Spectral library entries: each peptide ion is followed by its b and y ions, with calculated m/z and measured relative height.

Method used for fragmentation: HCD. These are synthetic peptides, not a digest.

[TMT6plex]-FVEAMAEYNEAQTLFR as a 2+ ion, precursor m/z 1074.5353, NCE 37
175.12 33 y1+
322.19 8 y2+
377.24 100 b1+
476.31 40 b2+
605.35 59 b3+
676.39 47 b4+
735.41 23 y6+
807.43 27 b5+
864.46 7 y7+
878.46 21 b6+
1007.51 31 b7+
1141.56 16 y9+
1170.57 9 b8+
1270.61 7 y10+
1341.64 16 y11+
1472.68 13 y12+
1543.72 16 y13+
1672.76 17 y14+
1771.83 8 y15+

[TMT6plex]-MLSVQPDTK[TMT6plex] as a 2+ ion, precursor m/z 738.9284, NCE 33
361.21 47 b1+
376.28 24 y1+
474.29 41 b2+
477.32 94 y2+
561.33 41 b3+
592.35 12 y3+
660.40 41 b4+
689.40 100 y4+
788.45 65 b5+
817.46 18 y5+
916.53 12 y6+
1000.53 29 b7+
1003.56 18 y7+
1116.65 12 y8+

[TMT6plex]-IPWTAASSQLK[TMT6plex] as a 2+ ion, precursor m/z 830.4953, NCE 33
343.25 100 b1+
376.28 20 y1+
440.31 3 b2+
489.36 11 y2+
617.42 8 y3+
626.39 4 b3+
659.37 14 y10++
704.45 12 y4+
727.43 5 b4+
791.48 19 y5+
798.47 5 b5+
862.52 16 y6+
869.51 4 b6+
933.56 17 y7+
956.54 2 b7+
1034.60 17 y8+
1171.63 3 b9+
1220.68 6 y9+
1284.71 2 b10+
1317.74 97 y10+

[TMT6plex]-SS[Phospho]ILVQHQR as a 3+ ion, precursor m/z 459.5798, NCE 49
175.12 100 y1+
220.62 12 y3++
303.18 51 y2+
317.20 55 b1+
440.24 48 y3+
484.20 16 b2+
568.30 32 y4+
597.28 3 b3+
667.36 19 y5+
710.37 4 b4+
780.45 3 y6+

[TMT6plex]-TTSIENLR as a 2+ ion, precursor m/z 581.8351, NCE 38
175.12 100 y1+
288.20 12 y2+
331.22 24 b1+
402.25 41 y3+
432.27 12 b2+
519.30 59 b3+
531.29 6 y4+
632.38 47 b4+
644.37 6 y5+
731.40 12 y6+
761.42 53 b5+
832.45 24 y7+
875.47 41 b6+
988.55 12 b7+

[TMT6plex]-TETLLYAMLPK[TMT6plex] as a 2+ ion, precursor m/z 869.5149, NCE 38
331.22 9 b1+
376.28 13 y1+
460.26 19 b2+
473.33 100 y2+
476.28 1 y6++
561.31 24 b3+
586.41 11 y3+
674.39 31 b4+
717.45 6 y4+
787.48 29 b5+
788.49 21 y5+
950.54 14 b6+
951.55 15 y6+
1021.58 18 b7+
1064.64 2 y7+
1152.62 8 b8+
1265.70 3 b9+

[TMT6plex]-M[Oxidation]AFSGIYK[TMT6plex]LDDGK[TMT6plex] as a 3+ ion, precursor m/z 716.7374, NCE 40
376.28 9 y1+
377.21 9 b1+
433.30 100 y2+
448.24 5 b2+
548.32 41 y3+
567.35 8 y6++
595.31 2 b3+
648.88 15 y7++
663.35 25 y4+
682.34 1 b4+
686.89 2 b8++
705.42 4 y8++
733.93 15 y9++
739.36 3 b5+
776.44 27 y5+
777.45 20 y10++
850.98 13 y11++
852.45 2 b6+
858.46 2 b11++
886.50 22 y12++
1133.69 5 y6+
1296.76 5 y7+
1466.86 2 y9+
1553.89 2 y10+
1700.96 2 y11+
1772.00 8 y12+
1772.93 7 b12+

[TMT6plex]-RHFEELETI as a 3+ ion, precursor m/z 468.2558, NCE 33
132.10 24 y1+
233.15 15 y2+
335.70 2 b3++
386.27 2 b1+
400.22 8 b4++
464.75 63 b5++
521.29 45 b6++
585.81 100 b7++
636.33 18 b8++
799.44 1 b4+
928.48 4 b5+
1041.57 1 b6+
1170.61 2 b7+

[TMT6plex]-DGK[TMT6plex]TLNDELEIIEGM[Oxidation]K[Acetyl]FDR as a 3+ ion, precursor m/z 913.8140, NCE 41
175.12 63 y1+
290.15 5 y2+
345.20 30 b1+
380.24 7 b3++
402.22 4 b2+
430.77 11 b4++
437.21 6 y3+
487.31 9 b5++
544.33 14 b6++
601.84 100 b7++
607.32 10 y4+
666.36 58 b8++
722.91 23 b9++
759.48 3 b3+
787.43 44 b10++
811.38 2 y6+
843.97 9 b11++
860.52 2 b4+
900.51 3 b12++
1202.68 5 b7+
1331.72 4 b8+
1573.85 1 b10+

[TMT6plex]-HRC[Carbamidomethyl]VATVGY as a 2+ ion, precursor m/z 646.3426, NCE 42
182.08 83 y1+
239.10 48 y2+
367.23 27 b1+
391.72 45 b4++
427.24 100 b5++
477.76 92 b6++
523.33 22 b2+
527.29 29 b7++
555.81 26 b8++
782.43 29 b4+
853.47 40 b5+
925.46 33 y8+
954.51 23 b6+

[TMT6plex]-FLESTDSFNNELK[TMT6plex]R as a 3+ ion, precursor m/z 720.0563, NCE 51
175.12 64 y1+
266.69 1 y2++
323.23 2 y3++
377.24 100 b1+
490.32 54 b2+
532.38 4 y2+
619.37 53 b3+
645.46 4 y3+
706.40 15 b4+
774.50 1 y4+
807.45 4 b5+
888.55 1 y5+
922.47 26 b6+
1002.59 2 y6+
1009.50 5 b7+
1236.69 2 y8+
1270.62 2 b9+